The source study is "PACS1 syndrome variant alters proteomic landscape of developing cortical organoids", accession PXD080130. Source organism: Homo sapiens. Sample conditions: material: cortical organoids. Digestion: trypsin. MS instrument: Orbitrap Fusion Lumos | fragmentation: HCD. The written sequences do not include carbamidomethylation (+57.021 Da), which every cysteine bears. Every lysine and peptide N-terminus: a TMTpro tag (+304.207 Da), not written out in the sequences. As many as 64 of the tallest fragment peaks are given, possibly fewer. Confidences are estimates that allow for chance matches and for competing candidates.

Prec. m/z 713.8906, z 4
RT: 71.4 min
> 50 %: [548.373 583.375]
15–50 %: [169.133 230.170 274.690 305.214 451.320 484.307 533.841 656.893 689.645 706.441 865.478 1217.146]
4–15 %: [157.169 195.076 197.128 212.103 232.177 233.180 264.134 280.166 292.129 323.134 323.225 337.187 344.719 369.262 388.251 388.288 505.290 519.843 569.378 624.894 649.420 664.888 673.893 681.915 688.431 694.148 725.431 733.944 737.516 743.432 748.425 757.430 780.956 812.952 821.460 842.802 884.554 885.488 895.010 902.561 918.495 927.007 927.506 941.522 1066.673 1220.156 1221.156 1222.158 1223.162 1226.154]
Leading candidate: KTEVVM(ox)NSQQT(ph)PVGTPK [confident]
Modified residues: oxidation on M6 and phosphorylation on T11; Formula: C102[13C]21H210N25[15N]6O40PS; Precursor error: -0.1 ppm; Bond coverage: 13 of 16; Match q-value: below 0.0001; Protein: Paralemmin-1 (PALM, O75781); Taxon: Homo sapiens; Order taken from the database: T2-E3, N7-S8, P12-V13
Peaks accounted for:
ion	m/z
int PV-CO	169.133
int PV	197.128
y2++	274.690
whole tag	305.214
y4-H2O++	344.719
b1++	369.262
y1	451.320
b3++	484.307
b4++	533.841
y2	548.373
b5++	583.375
y3	649.420
b6++	656.893
y4-H2O	688.431
y4	706.441
b1	737.516
b8-H2O++	748.425
b8++	757.430
b9-NH3++	812.952
b9++	821.460
y6-H2O	884.554
b10++	885.488
y6	902.561
b11-H3PO4++	927.007
b11-H3PO4++ isotope	927.506
b4	1066.673